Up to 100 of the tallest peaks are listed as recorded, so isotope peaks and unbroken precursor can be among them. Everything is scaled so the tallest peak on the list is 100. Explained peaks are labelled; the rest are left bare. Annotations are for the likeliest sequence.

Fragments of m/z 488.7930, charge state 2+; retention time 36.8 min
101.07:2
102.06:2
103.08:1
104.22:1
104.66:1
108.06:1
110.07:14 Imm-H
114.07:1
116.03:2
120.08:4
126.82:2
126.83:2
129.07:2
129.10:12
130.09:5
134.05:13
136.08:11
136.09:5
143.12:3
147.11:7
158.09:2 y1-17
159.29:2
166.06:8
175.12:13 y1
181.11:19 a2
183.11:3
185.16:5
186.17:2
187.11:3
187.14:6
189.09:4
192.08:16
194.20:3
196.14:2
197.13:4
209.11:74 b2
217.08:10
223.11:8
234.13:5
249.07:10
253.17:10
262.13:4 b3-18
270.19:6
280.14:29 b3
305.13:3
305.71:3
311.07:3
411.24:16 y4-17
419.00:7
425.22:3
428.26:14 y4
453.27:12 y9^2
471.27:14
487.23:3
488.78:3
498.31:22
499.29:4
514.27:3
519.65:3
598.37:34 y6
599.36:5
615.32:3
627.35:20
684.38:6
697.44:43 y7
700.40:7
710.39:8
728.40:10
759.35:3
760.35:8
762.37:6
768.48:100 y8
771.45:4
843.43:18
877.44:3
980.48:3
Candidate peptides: {"AHAVGIPGVR": 0.99}
PTMs: none | Elemental formula: C43H73N15O11 | Monoisotopic mass: 975.5614 Da | Mass error: +10.3 ppm | Share of listed intensity explained: 51% | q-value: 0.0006 | Neutral mass: 975.571 Da | Order not fixed by the main ion series: G5-I6, P7-V9

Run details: Digestion of the proteins employed trypsin. Acquisition details: instrument Orbitrap Fusion Lumos, fragmentation HCD.